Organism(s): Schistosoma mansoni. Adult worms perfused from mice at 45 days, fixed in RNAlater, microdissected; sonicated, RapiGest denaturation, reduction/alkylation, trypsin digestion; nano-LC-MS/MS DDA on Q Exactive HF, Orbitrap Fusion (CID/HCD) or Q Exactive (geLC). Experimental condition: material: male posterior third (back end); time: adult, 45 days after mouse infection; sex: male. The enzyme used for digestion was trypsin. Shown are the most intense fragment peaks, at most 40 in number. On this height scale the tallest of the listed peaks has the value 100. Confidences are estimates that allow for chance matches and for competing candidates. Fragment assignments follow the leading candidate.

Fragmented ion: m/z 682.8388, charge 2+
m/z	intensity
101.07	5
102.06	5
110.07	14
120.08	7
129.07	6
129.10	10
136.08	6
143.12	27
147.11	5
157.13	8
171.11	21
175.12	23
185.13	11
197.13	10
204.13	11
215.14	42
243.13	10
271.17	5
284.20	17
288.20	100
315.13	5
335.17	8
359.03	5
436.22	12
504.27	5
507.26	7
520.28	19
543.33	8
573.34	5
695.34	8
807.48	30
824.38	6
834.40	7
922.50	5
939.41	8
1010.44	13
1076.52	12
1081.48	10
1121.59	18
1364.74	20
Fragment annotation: 147.11 [y1 +K] | 204.13 [y2 +G] | 335.17 [y3 +M] | 436.22 [y4 +T] | 507.26 [y5 +A] | 695.34 [y7 +ST] | 824.38 [y8 +E] | 939.41 [y9 +D] | 1010.44 [y10 +A] | 1081.48 [y11 +A] | 171.11 [b2 +GI] | 284.20 [b3 +L] | 129.10 [y1-H2O] | 143.12 [a2] | 102.06 [E immonium]
Leading candidate: GILAADESTATMGK [99%]
PTMs: none
Formula: C56H97N15O22S
Monoisotopic mass: 1363.6653 Da
Mass error: -1.7 ppm
Bond coverage: 11 of 13
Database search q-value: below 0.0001
Taxon: Schistosoma mansoni
Order not shown by the fragments: G1-I2, S8-T9